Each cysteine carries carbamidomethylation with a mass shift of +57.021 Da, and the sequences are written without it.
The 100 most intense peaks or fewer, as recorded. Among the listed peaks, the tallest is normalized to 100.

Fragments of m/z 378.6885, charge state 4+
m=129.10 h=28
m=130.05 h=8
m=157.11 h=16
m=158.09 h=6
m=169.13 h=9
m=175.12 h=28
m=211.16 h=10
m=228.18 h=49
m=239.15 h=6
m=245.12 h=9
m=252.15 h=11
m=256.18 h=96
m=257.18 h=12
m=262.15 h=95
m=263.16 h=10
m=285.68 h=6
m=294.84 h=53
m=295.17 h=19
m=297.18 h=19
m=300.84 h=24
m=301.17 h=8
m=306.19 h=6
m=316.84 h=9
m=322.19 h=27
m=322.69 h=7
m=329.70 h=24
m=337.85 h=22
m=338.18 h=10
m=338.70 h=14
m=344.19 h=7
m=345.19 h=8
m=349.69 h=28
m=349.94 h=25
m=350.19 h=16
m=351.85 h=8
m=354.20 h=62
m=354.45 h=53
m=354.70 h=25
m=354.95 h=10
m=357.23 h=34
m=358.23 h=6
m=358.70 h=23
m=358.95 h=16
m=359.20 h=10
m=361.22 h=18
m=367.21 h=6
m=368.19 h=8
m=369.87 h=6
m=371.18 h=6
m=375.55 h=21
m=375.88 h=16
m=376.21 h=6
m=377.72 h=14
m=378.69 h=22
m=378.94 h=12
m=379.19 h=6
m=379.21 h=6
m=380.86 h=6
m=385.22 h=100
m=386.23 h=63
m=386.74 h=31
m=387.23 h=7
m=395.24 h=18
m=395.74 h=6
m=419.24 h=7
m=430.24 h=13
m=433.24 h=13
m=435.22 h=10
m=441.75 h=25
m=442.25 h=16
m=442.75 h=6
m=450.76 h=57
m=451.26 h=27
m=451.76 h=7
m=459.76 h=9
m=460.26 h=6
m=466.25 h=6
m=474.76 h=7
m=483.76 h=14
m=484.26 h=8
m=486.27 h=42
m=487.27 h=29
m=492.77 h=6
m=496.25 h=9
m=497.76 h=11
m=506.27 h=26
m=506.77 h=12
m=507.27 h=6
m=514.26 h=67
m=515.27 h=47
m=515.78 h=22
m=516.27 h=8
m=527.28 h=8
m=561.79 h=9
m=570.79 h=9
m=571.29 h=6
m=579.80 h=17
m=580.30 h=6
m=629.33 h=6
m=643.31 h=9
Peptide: RVEEEKRGS(+79.97)VSR (confident)
Mods: phosphorylation on S9
Molecular formula: C57H103N22O24P
Precursor mass error: -0.3 ppm
Observed mass: 1510.725 Da
Residues whose order the peaks leave open: R1-V2, R7-G8
Fragment annotation: 175.12 y1, 262.15 y2, 361.22 y3, 371.18 y6^2, 435.22 y7^2, 256.18 b2, 385.22 b3, 514.26 b4, 643.31 b5, 492.77 b8^2, 157.11 y1-H2O, 158.09 y1-NH3, 245.12 y2-NH3, 430.24 y4-H3PO4, 322.19 y6-H3PO4^2, 386.23 y7-H3PO4^2, 450.76 y8-H3PO4^2, 515.27 y9-H3PO4^2, 579.80 y10-H3PO4^2, 629.33 y11-H3PO4^2, 239.15 b2-NH3, 367.21 b3-H2O, 368.19 b3-NH3, 496.25 b4-H2O, 483.76 b8-H2O^2, 527.28 b9-H3PO4^2, 228.18 a2, 357.23 a3, 486.27 a4, 354.20 prec-H3PO4^4, 378.69 prec^4, 257.18 b2 13C, 263.16 y2 13C, 322.69 y6-H3PO4^2 13C, 354.45 prec-H3PO4^4 13C, 354.70 prec-H3PO4^4 13C2, 354.95 prec-H3PO4^4 13C3, 358.23 a3 13C, 378.94 prec^4 13C, 379.19 prec^4 13C2, 386.74 y7-H3PO4^2 13C, 387.23 y7-H3PO4^2 13C2, 451.26 y8-H3PO4^2 13C, 451.76 y8-H3PO4^2 13C2, 484.26 b8-H2O^2 13C, 487.27 a4 13C, 515.78 y9-H3PO4^2 13C, 516.27 y9-H3PO4^2 13C2, 580.30 y10-H3PO4^2 13C

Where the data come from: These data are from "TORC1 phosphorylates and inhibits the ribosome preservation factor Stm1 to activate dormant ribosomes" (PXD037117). Species listed for the study: Saccharomyces cerevisiae and Homo sapiens. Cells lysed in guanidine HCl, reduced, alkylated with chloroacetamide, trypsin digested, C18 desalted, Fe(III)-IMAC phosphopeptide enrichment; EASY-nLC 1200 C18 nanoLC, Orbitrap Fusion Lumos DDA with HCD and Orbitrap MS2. Recorded for this sample: extract: phosphopeptides (Fe(III)-IMAC enrichment). The data come from Orbitrap Fusion Lumos.